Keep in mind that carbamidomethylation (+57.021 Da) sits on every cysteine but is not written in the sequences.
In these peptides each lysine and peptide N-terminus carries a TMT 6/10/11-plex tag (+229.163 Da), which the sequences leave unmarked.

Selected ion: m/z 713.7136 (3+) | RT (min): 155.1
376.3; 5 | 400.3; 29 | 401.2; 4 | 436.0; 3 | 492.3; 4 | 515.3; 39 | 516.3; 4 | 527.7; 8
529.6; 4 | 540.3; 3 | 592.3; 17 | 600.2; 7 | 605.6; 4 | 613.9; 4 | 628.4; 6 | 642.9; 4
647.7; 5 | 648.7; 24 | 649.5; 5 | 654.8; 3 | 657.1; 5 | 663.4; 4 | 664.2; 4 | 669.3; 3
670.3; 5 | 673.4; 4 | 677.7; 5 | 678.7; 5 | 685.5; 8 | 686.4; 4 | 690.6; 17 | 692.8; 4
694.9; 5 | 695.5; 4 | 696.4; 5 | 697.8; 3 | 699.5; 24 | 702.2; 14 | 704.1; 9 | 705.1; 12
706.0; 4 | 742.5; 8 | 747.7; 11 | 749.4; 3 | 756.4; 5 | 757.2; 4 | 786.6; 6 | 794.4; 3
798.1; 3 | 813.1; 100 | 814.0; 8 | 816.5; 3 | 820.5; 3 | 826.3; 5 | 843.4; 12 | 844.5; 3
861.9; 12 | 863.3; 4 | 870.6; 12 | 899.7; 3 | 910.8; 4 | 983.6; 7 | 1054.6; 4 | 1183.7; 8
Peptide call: DWPEILAELTNLDPQR
Confidence: very strong, 99%
Competing matches: n/a
Modifications: only the fixed ones
Formula: C93[13C]4H152N23[15N]O30
Protein: Krev interaction trapped protein 1 (KRIT1, O00522)
What each peak is:
400.3	y3
401.2	y3 13C
515.3	y4
516.3	y4 13C
592.3	b8(2+)
648.7	b9(2+)
690.6	b10-H2O(2+)
699.5	b10(2+)
742.5	y6
747.7	b11-H2O(2+) or y13-H2O(2+)
813.1	b12(2+)
843.4	y7
844.5	y7 13C
861.9	b13-H2O(2+) or b13-NH3(2+)
870.6	b5 or b13(2+)
983.6	b6
1054.6	b7
1183.7	b8

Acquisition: organism=Homo sapiens. Proteolytic enzyme: trypsin. Peptides were fragmented with CID and the spectra were recorded on Orbitrap Fusion Lumos. Fragments were measured at unit resolution, so match them within 0.5 m/z.